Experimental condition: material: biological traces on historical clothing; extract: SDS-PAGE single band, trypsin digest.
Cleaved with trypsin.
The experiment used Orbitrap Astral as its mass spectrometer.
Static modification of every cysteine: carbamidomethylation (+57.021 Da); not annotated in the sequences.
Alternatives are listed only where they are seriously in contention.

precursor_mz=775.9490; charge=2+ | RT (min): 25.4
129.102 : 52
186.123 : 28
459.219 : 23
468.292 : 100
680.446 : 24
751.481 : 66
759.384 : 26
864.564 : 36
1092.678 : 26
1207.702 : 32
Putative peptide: ASGKDEVIALVPPVR
Posterior probability: 0.90
Lower-ranked matches: none close
Molecular formula: C69H119N19O21; Calculated monoisotopic mass: 1549.8828 Da; Mass error: +0.4 ppm; Matched intensity: 81%
Fragment assignments: 186.123 [GK internal]; 459.219 [b5]; 468.292 [y4]; 680.446 [y6]; 751.481 [y7]; 864.564 [y8]; 1092.678 [y10]; 1207.702 [y11]